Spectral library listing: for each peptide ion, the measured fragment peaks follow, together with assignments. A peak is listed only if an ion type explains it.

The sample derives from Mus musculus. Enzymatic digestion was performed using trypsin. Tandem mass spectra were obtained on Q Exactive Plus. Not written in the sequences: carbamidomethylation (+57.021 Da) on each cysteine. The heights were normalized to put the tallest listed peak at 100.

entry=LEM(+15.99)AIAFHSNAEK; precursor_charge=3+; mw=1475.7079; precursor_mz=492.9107
m/z,intensité,attribution
102.055,23,imm E
110.071,42,imm H
120.081,43,imm F
129.102,100,y1-H2O
130.086,38,y1-NH3
147.113,46,y1
215.139,48,a2
243.134,17,b2
258.144,11,y2-H2O
332.163,9,int. M(+15.99)AI
452.218,14,y8²⁺
544.281,11,y10²⁺
548.268,26,y5
685.325,24,y6
832.392,15,y7
903.428,34,y8
Conf.: 99%

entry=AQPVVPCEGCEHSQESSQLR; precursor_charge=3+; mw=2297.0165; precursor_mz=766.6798
m/z,intensité,attribution
169.133,28,int. PV-CO
175.119,7,y1
183.076,10,b2-NH3
197.128,48,int. PV
200.102,17,b2
258.090,4,int. PC
296.196,15,int. PVV
297.155,1,b3
347.100,1,int. CEG
387.132,5,int. PCE
396.225,2,b4
444.153,1,int. PCEG
495.294,1,b5
503.294,1,y4
590.328,6,y5
700.315,4,y18³⁺
709.308,4,y12²⁺
719.366,5,y6
733.229,3,int. PCEGCE
764.827,2,y13-H2O²⁺
773.828,4,y13²⁺
845.338,3,y14-NH3²⁺
847.424,5,y7
853.844,10,y14²⁺
893.365,7,y15-H2O²⁺
893.867,10,y15-H2O²⁺+i
902.371,100,y15²⁺
934.451,12,y8
943.397,1,y16-NH3²⁺
951.901,14,y16²⁺
1041.452,1,y18-NH3²⁺
1049.963,7,y18²⁺
1050.467,10,y18²⁺+i
1071.514,10,y9
1200.554,4,y10
1360.580,2,y11
1417.606,6,y12
1546.642,5,y13
1706.686,1,y14
1803.733,12,y15
Conf.: 99%

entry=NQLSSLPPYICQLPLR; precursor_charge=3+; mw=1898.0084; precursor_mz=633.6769
m/z,intensité,attribution
136.075,27,imm Y
175.119,27,y1
183.149,6,int. LP-CO
201.122,5,int. LS
211.143,5,int. LP
226.082,31,b2-NH3
233.127,8,int. PY-CO
242.149,8,int. QL
243.108,68,b2
261.125,5,int. PY
288.201,5,y2
289.095,8,int. CQ
339.164,5,b3-NH3
356.191,27,b3
358.173,22,int. PPY
368.229,16,y3-NH3
385.254,36,y3
443.218,6,b4
471.259,13,int. LPPY
498.340,33,y4
512.243,8,b5-H2O
580.315,22,y9²⁺
625.327,20,b6-H2O
626.402,30,y5
628.845,57,y10²⁺
643.338,20,b6
740.397,4,b7
786.428,100,y6
899.513,49,y7
1062.573,33,y8
1159.625,56,y9
1256.676,17,y10
Conf.: 99%

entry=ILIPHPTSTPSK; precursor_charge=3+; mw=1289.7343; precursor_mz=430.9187
m/z,intensité,attribution
110.071,50,imm H
129.102,61,y1-H2O
130.086,17,y1-NH3
147.112,27,y1
199.180,75,a2
227.175,24,b2
331.196,23,y3
348.200,10,int. IPH
418.716,10,y8-H2O²⁺
427.720,22,y8²⁺
476.248,26,y9²⁺
699.359,9,y7-H2O
717.375,100,y7
854.436,5,y8
951.483,12,y9
Conf.: 99%

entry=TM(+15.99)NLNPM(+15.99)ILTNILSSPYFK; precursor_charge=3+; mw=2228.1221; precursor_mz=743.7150
m/z,intensité,attribution
185.091,15,b2-CH4SO
200.139,12,int. NL-CO
201.123,13,int. LS
216.098,15,int. TN
228.134,12,int. NL
245.095,35,int. PM(+15.99)
249.090,39,b2
261.124,14,int. M(+15.99)I
294.181,35,y2
329.182,9,int. LTN
341.219,9,int. NIL
358.180,11,int. PM(+15.99)I
363.132,15,b3
476.216,29,b4
554.296,100,y4
562.264,9,a5
590.256,82,b5
641.328,34,y5
728.361,72,y6
834.340,33,b7
841.443,97,y7
954.526,12,y8
1068.564,16,y9
1169.619,35,y10
1282.696,11,y11
Conf.: 99%